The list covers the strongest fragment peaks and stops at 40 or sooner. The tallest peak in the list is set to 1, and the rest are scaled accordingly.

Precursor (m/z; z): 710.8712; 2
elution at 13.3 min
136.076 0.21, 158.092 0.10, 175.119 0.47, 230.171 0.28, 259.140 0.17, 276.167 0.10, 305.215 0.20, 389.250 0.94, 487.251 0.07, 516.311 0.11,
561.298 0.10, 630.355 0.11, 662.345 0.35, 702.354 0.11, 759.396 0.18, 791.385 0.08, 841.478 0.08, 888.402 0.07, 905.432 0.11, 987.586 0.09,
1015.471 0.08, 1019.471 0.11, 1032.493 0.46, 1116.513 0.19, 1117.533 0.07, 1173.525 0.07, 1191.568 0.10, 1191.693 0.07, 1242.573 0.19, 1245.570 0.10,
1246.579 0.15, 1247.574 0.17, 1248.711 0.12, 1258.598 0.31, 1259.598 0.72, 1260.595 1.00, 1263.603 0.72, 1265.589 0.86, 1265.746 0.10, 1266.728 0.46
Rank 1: (tmtpro)-PNNETGDITR (almost certain, 99%)
Molecular formula: C52[13C]7H98N16[15N]2O22
Calculated mass: 1419.7279 Da
Precursor error: -0.0 ppm
Matched intensity: 39%
Bond coverage: 8 of 9
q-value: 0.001
Fragment assignments: 389.25 = y3, 175.12 = y1, 1032.49 = b7, 662.35 = y6, 305.22 = cleaved tag, 759.40 = b4, 259.14 = y2-NH3, 702.35 = precursor-NH3(2+), 630.36 = b3, 1019.47 = y9, 905.43 = y8, 516.31 = b2, 561.30 = y5, 158.09 = y1-NH3, 276.17 = y2, 1015.47 = b7-NH3, 791.39 = y7, 888.40 = y8-NH3, 487.25 = y4-NH3

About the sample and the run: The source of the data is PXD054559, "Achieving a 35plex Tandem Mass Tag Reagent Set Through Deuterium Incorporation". organism=Homo sapiens. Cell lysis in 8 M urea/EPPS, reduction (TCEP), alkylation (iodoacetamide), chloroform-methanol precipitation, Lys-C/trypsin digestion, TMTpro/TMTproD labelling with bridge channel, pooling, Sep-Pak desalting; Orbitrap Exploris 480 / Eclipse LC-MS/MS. Sample conditions: material: cells. The sample was digested using trypsin. The fragmentation method was HCD.